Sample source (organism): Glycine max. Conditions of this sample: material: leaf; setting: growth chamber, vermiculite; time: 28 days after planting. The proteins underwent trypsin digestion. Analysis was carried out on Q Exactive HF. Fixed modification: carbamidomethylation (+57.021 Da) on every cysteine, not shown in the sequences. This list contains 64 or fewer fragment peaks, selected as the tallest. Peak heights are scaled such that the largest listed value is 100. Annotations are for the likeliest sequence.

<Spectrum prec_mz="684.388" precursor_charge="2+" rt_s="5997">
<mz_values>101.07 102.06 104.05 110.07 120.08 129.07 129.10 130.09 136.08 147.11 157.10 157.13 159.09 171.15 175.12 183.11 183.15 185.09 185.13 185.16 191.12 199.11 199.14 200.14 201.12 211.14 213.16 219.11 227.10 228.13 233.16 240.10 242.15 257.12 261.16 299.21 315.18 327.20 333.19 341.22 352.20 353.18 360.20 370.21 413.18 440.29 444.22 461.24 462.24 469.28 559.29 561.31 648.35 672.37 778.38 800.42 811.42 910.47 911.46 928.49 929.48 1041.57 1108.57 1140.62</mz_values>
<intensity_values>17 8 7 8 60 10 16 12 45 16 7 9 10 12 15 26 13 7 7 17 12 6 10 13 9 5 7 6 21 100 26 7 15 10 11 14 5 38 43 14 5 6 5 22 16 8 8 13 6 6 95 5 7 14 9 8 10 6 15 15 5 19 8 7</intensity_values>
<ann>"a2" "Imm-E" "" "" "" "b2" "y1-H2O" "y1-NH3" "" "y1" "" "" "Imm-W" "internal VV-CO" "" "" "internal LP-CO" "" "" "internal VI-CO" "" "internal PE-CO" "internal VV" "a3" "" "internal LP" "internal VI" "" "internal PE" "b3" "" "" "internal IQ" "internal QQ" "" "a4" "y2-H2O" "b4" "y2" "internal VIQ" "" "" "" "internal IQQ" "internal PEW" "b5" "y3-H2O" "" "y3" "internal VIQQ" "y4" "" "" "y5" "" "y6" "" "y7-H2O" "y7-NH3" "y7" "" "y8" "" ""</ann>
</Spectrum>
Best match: GAVVIQQLPEWK (99%)
Modified residues: none; Formula: C64H102N16O17; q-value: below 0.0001; Residues whose order the peaks leave open: G1-A2